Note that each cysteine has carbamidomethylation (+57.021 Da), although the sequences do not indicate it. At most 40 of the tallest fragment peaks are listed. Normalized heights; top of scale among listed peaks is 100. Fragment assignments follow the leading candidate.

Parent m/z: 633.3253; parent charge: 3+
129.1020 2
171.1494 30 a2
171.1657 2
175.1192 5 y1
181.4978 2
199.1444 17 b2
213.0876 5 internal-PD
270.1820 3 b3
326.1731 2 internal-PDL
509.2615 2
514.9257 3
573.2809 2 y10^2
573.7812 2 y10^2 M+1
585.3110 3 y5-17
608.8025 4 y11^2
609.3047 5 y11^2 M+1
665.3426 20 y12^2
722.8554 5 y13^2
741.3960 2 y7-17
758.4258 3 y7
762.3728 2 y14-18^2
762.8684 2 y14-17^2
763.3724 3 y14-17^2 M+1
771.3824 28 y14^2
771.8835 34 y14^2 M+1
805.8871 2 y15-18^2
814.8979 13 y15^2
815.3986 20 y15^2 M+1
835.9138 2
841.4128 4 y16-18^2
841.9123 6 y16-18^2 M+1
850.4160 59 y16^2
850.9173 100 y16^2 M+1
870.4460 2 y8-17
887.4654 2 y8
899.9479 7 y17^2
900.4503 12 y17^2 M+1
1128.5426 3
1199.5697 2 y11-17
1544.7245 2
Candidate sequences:
1) VVASPDLAEEEGVSPSRR: 0.99
Modified residues: none | Elemental formula: C79H132N24O30 | Error: -0.0 ppm | Intensity explained: 96% | Backbone bonds with an ion: 11 of 17 | From protein: Slc30a2 protein (TGME49_251630, S8EW32) | Residues: 274-291 | Order not fixed by the main ion series: G12-R17

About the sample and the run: Taxon: Toxoplasma gondii ME49. Conditions of this sample: strain: ME49; extract: in-gel tryptic digest. For digestion, trypsin was used. Instrument | Orbitrap Eclipse.